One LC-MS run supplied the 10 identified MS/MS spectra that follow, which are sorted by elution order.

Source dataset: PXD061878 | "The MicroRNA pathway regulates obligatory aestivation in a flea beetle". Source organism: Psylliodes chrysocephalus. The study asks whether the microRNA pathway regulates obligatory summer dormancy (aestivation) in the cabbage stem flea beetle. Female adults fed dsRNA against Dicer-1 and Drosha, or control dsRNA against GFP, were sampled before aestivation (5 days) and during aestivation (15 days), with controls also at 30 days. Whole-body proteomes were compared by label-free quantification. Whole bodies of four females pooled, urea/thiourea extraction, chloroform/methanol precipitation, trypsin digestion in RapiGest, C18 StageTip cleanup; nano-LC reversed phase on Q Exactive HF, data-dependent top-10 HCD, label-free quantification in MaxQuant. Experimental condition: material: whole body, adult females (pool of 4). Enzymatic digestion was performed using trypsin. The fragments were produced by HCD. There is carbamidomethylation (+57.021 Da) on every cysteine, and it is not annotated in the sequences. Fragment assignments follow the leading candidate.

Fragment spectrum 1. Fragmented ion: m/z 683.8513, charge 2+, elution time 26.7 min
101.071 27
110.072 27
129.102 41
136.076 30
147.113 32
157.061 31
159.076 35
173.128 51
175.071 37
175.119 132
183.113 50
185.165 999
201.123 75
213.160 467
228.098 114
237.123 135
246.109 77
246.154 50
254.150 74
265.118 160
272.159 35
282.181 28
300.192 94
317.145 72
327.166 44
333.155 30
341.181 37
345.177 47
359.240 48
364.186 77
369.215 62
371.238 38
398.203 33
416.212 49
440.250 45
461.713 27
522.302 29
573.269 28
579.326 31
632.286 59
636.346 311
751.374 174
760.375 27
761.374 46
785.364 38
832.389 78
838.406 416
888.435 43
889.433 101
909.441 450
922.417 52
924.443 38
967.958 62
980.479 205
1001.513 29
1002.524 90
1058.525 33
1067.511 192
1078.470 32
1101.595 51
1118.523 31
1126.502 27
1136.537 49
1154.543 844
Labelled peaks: y1 +R 175.119, y2 +A 246.154, y3 +L 359.240, y4 +Y 522.302, y5 +G 579.326, y6 +G 636.346, y7 +D 751.374, y8 +S 838.406, y9 +A 909.441, y10 +A 980.479, y11 +S 1067.511, y12 +S 1154.543, b2 +VI 213.160, b3 +S 300.192, y12-H2O 1136.537, b3-H2O 282.181, b4-H2O 369.215, b5-H2O 440.250, a2 185.165, internal SS-H2O 157.061, internal SA 159.076, internal IS-CO 173.128, internal SS 175.071, internal IS-H2O 183.113, internal IS 201.123, internal SSA-H2O 228.098, internal SSA 246.109, internal SSAA 317.145, imm(Y) 136.076
Candidate peptides:
1) VISSAASDGGYLAR - secure
Modifications: none | Molecular formula: C58H95N17O21 | Intensity explained: 75% | Termini: one end was not made by the enzyme | Order not fixed by the main ion series: V1-I2

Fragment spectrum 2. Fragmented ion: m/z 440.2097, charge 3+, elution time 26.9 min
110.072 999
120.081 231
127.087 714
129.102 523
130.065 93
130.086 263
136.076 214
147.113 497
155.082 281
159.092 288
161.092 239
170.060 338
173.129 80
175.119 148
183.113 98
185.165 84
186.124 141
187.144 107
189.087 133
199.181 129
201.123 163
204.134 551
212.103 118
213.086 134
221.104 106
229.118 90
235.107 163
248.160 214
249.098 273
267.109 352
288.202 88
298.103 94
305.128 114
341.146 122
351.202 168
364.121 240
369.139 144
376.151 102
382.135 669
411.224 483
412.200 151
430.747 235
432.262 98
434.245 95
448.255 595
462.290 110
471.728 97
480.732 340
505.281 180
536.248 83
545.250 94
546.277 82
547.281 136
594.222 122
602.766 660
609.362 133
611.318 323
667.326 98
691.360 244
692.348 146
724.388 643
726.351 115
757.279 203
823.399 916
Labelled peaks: y1 +K 147.113, y2 +G 204.134, y3 +F 351.202, y4 +P 448.255, y5 +Y 611.318, y6 +D 726.351, y7 +P 823.399, y7++ 412.200, y8++ +H 480.732, y9++ +E 545.250, y10++ +D 602.766, b2 +ID 229.118, y1-H2O 129.102, y1-NH3 130.086, y2-H2O 186.124, y8-H2O++ 471.728, y9-H2O++ 536.248, a2 201.123, internal PD 213.086, internal EH-H2O 249.098, internal EH 267.109, internal PDY 376.151, internal DEH 382.135, imm(H) 110.072, imm(F) 120.081, imm(Y) 136.076
Candidate peptides:
1) IDEHPDYPFGK as its M+1 isotope - secure
Modifications: none | Molecular formula: C61H84N14O19 | Intensity explained: 55% | Order not fixed by the main ion series: none

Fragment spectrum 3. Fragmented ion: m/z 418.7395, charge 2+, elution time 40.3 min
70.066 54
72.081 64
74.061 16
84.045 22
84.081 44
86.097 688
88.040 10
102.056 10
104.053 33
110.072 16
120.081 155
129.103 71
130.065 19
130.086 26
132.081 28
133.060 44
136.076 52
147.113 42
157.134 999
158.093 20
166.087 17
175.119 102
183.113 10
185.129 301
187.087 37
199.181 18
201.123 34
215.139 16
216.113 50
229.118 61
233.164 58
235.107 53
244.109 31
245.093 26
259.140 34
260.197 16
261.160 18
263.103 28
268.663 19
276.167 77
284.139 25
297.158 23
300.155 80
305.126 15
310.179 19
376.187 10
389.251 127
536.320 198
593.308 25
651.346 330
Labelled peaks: y1 +R 175.119, y2 +T 276.167, y3 +L 389.251, y4 +F 536.320, y4++ 268.663, y5 +D 651.346, b2 +AL 185.129, b3 +D 300.155, y1-NH3 158.093, y2-NH3 259.140, a2 157.134, internal LD-CO 201.123, internal LT 215.139, internal LD 229.118, internal FL-CO 233.164, internal DF-CO 235.107, internal FL 261.160, internal DF 263.103, internal LDF 376.187, imm(T) 74.061, imm(L/I) 86.097, imm(D) 88.040, imm(F) 120.081
Candidate peptides:
1) ALDFLTR as its M+1 isotope - secure
Modifications: none | Molecular formula: C38H62N10O11 | Intensity explained: 80% | Order not fixed by the main ion series: A1-L2

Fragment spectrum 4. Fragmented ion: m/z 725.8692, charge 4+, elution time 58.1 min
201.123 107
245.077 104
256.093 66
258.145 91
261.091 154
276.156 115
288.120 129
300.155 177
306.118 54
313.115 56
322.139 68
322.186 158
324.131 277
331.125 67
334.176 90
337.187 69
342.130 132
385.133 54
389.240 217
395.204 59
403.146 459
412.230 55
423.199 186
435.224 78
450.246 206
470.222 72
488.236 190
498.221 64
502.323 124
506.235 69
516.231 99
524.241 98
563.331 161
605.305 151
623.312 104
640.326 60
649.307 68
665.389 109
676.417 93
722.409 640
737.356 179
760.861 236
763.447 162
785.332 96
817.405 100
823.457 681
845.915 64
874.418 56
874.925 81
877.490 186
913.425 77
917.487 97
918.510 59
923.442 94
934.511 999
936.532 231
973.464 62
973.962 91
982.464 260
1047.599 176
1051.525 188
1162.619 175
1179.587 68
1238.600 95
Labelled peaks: y2 +EK 276.156, y3 +L 389.240, y4 +I 502.323, y5 +Y 665.389, y6 +G 722.409, y7 +T 823.457, y7++ 412.230, y8 +L 936.532, b3 +ADH 324.131, b4 +V 423.199, b5 +T 524.241, b6 +V 623.312, b7 +N 737.356, b8 +W 923.442, b10 +QK 1179.587, b13++ +PED 760.861, b14++ +I 817.405, b15++ +G 845.915, b16++ +G 874.418, b18++ +TD 982.464, y2-H2O 258.145, b3-H2O 306.118, b5-H2O 506.235, b6-H2O 605.305, b18-H2O++ 973.464, b18-NH3++ 973.962, a4 395.204, internal VT 201.123, internal ED 245.077, internal TGY 322.139, internal GGTD 331.125, internal GYI 334.176, internal PED 342.130, internal LTGY 435.224, internal KPED 470.222, b16++ 13C 874.925
Candidate peptides:
1) ADHVTVNWQKPEDIGGTDLTGYILEK as its M+1 isotope - secure
Modifications: none | Molecular formula: C129H199N33O43 | Intensity explained: 54% | Order not fixed by the main ion series: A1-H3, Q9-K10, P11-D13, T17-D18, E25-K26

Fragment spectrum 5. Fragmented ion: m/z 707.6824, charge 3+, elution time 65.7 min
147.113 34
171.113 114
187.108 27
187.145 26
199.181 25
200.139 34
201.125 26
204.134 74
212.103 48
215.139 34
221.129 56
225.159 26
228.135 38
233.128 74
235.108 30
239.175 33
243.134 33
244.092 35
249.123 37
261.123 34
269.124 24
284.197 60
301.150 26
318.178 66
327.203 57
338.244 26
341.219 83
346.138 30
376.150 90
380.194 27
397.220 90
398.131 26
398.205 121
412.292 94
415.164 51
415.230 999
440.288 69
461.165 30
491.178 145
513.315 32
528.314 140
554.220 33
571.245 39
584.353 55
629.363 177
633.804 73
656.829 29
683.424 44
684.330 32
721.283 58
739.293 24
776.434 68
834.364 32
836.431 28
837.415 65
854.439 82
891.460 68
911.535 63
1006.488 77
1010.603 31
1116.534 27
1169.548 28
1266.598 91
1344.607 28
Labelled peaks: y1 +K 147.113, y2 +G 204.134, y3 +N 318.178, y4 +P 415.230, y5 +I 528.314, y6 +T 629.363, y7 +F 776.434, y8 +D 891.460, y9 +D 1006.488, y10 +Y 1169.548, y11 +P 1266.598, y11++ 633.804, b2 +GL 171.113, b3 +L 284.197, b4 +G 341.219, b5 +V 440.288, b9 854.439, b13 1344.607, y2-NH3 187.108, y3-NH3 301.150, y4-H2O 397.220, y4-NH3 398.205, b9-H2O 836.431, b9-NH3 837.415, a5 412.292, internal TI-CO 187.145, internal PN 212.103, internal TI 215.139, internal FT-CO 221.129, internal PY-CO 233.128, internal NE 244.092, internal FT 249.123, internal PY 261.123, internal PNG 269.124, internal LGVG 327.203, internal PYD 376.150, internal PYDD 491.178, internal PYDDFT 739.293
Candidate peptides:
1) GLLGVGNNEPYDDFTIPNGK as its M+1 isotope - secure
Modifications: none | Molecular formula: C94H142N24O32 | Intensity explained: 79% | Order not fixed by the main ion series: G1-L2, G6-E9

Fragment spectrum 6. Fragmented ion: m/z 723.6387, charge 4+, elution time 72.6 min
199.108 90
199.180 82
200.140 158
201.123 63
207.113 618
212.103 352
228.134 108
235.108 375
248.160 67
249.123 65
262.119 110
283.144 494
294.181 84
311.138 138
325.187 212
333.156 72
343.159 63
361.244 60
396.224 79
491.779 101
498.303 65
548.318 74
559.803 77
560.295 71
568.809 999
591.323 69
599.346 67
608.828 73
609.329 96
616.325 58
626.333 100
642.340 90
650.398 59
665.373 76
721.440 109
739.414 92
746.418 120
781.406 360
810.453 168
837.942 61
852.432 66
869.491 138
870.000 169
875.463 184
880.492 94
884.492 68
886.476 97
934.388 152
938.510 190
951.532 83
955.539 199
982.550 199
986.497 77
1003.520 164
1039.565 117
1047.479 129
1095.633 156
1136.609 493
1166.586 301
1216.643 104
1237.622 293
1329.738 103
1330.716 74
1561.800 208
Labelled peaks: y2 +TK 248.160, y3 +L 361.244, y4 +H 498.303, y5 +T 599.346, y6 +F 746.418, y7 +E 875.463, y8 +Q 1003.520, y9 +Y 1166.586, y10 +A 1237.622, y13 +PNI 1561.800, y13++ 781.406, y14++ +L 837.942, b2 +YA 235.108, b5 +LSR 591.323, b8 +PPV 884.492, b9 +A 955.539, b11 +FN 1216.643, b11++ 608.828, b12 +L 1329.738, b12++ 665.373, y8-NH3 986.497, b9-NH3 938.510, a2 207.113, internal PPV 294.181, internal NLP 325.187, internal AFN 333.156, internal PNIA 396.224, internal PPVAFN 626.333, b11++ 13C 609.329
Candidate peptides:
1) YALSRPPVAFNLPNIAYQEFTHLTK as its M+1 isotope - secure
Modifications: none | Molecular formula: C136H204N34O36 | Intensity explained: 45% | Order not fixed by the main ion series: Y1-A2, L3-R5, P6-V8, F10-N11, P13-I15, T24-K25

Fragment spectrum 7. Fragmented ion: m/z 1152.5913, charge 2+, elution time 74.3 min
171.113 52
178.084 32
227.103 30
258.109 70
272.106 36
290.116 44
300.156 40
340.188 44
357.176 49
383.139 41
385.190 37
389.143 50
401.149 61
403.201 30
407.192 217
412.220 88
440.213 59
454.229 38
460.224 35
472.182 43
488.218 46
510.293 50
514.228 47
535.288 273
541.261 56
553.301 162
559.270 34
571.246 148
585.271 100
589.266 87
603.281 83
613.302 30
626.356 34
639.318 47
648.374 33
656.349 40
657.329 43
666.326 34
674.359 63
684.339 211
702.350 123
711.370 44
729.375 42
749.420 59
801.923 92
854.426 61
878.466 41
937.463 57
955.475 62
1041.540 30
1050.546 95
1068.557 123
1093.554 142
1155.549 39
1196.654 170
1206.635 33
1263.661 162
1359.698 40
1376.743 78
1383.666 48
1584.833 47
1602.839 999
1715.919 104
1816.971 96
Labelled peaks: y4 407.192, y5 +K 535.288, y6 +I 648.374, y7 +T 749.420, y8 +E 878.466, y10 +SQ 1093.554, y11 +I 1206.635, y12 +G 1263.661, y13 +L 1376.743, y15 +PE 1602.839, y15++ 801.923, y16 +L 1715.919, y17 +T 1816.971, b2 +VA 171.113, b3 +E 300.156, b4 +G 357.176, b5 +M 488.218, b6 +T 589.266, b7 +L 702.350, y15-H2O 1584.833, b7-H2O 684.339, a5 460.224, a7 674.359, internal PE 227.103, internal QE 258.109, internal GMT-H2O 272.106, internal GMT 290.116, internal LPE 340.188, internal GMTL 403.201, internal PELGI 510.293
Candidate peptides:
1) VAEGMTLPELGISQETIKPSGF - secure
Modifications: none | Molecular formula: C102H166N24O34S | Intensity explained: 62% | Termini: one end was not made by the enzyme | Order not fixed by the main ion series: V1-A2, P8-E9, S13-Q14, P19-F22

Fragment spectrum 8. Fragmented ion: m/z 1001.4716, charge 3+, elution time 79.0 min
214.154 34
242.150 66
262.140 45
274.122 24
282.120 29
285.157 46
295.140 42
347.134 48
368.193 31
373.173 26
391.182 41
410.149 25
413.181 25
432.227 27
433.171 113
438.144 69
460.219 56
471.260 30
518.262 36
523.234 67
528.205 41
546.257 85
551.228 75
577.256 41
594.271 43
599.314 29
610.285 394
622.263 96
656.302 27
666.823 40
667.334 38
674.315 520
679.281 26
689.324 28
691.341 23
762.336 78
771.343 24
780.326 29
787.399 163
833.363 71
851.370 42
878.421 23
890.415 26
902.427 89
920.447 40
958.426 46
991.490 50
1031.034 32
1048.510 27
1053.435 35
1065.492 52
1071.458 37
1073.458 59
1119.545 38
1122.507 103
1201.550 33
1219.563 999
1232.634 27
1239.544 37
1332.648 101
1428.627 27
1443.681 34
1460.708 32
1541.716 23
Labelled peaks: y2 +DK 262.140, y3 +E 391.182, y4 +W 577.256, y5 +P 674.315, y6 +L 787.399, y7 +D 902.427, y8 +Y 1065.492, y9 +G 1122.507, y10 +P 1219.563, y10++ 610.285, y11 +I 1332.648, y11++ 666.823, y12 +Q 1460.708, b4 438.144, b5 +I 551.228, b6 +A 622.263, b7 +G 679.281, b8 +T 780.326, b9 +A 851.370, b11 +GY 1071.458, b15 1428.627, b16 +L 1541.716, y3-H2O 373.173, y5-H2O 656.302, y10-H2O 1201.550, y12-NH3 1443.681, b9-H2O 833.363, b11-H2O 1053.435, b13-H2O 1239.544, a4 410.149, a5 523.234, a6 594.271, internal LQ-CO 214.154, internal LQ 242.150, internal CI 274.122, internal GNL 285.157, internal PWE 413.181, internal PGYD 433.171, internal PWED 528.205, internal PGYDL 546.257
Candidate peptides:
1) GGYCIAGTAGYSVGNLQIPGYDLPWEDK as its M+1 isotope - secure
Modifications: only the fixed ones | Molecular formula: C135H197N33O43S | Intensity explained: 81% | Order not fixed by the main ion series: G1-C4, G10-Y11, S12-N15, D27-K28

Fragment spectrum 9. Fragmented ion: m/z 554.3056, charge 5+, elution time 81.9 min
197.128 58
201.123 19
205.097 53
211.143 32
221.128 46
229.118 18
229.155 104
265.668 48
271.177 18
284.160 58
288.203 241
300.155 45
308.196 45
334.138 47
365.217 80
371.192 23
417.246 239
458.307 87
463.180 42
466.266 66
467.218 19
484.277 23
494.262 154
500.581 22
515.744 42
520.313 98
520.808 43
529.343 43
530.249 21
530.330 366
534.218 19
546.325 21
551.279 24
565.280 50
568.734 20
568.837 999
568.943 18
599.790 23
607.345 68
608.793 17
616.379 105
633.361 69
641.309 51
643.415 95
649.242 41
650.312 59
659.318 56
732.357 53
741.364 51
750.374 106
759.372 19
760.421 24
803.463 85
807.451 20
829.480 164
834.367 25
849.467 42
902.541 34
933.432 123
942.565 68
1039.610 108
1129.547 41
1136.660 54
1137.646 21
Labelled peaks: y2 +LR 288.203, y3 +E 417.246, y4 +L 530.330, y4++ 265.668, y5 +I 643.415, y7 +GE 829.480, y8 +L 942.565, y9 +P 1039.610, y9++ 520.313, y10 +P 1136.660, y10++ 568.837, b2 +FG 205.097, b3 +E 334.138, b4 +E 463.180, b5 +A 534.218, b6 +D 649.242, b8 +GK 834.367, b9 +V 933.432, b9++ 467.218, b10++ +P 515.744, b11 +V 1129.547, b11++ 565.280, b12++ +S 608.793, b13++ +T 659.318, b15++ +IS 759.372, y2-NH3 271.177, y11-H2O++ 616.379, b12-H2O++ 599.790, b13-H2O++ 650.312, b15-H2O++ 750.374, internal VP 197.128, internal IS 201.123, internal IP 211.143, internal PVS 284.160, internal LGE 300.155, internal IPP 308.196, internal PPLG 365.217, internal PPLGE 494.262, internal PPLGEI 607.345
Candidate peptides:
1) FGEEADGKVPVSTISIPPLGEILELR as its M+1 isotope - secure
Modifications: none | Molecular formula: C125H204N30O40 | Intensity explained: 79% | Order not fixed by the main ion series: F1-G2, G7-K8, I14-S15, G20-E21, L25-R26

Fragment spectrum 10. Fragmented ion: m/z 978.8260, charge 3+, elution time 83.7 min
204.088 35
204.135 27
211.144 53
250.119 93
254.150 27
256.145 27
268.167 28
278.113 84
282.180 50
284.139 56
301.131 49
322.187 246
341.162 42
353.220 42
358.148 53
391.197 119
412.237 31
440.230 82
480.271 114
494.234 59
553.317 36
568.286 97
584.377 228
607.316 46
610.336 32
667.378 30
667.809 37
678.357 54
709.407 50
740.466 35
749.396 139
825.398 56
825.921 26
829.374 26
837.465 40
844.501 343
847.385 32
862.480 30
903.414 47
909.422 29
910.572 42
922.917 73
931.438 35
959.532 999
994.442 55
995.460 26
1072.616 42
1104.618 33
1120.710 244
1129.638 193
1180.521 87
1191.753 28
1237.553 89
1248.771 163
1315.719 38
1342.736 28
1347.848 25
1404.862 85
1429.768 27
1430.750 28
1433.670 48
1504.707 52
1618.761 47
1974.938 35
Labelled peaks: y2 +FR 322.187, y4 +GD 494.234, y5 +I 607.316, y6 +A 678.357, y7 +A 749.396, y8 +I 862.480, y9 +P 959.532, y9++ 480.271, y10 +I 1072.616, y11 +G 1129.638, y12 +W 1315.719, y13 +N 1429.768, b2 +NY 278.113, b3 +L 391.197, b7 847.385, b8 +F 994.442, b9 +W 1180.521, b10 +G 1237.553, b11++ +P 667.809, b12 +V 1433.670, b13 +A 1504.707, b14 +N 1618.761, b16++ +WG 931.438, b17 +I 1974.938, b7-H2O 829.374, b16-NH3++ 922.917, a2 250.119, internal IP 211.144, internal GPV 254.150, internal PVA 268.167, internal PIA 282.180, internal NW 301.131, internal WGP 341.162, internal PIAA 353.220, internal WGPV 440.230, internal PVANW 568.286
Candidate peptides:
1) NYLMSTHFWGPVANWGIPIAAIGDFR as its M+1 isotope - secure
Modifications: none | Molecular formula: C139H197N35O34S | Intensity explained: 64% | Order not fixed by the main ion series: N1-Y2, M4-H7, G23-D24, F25-R26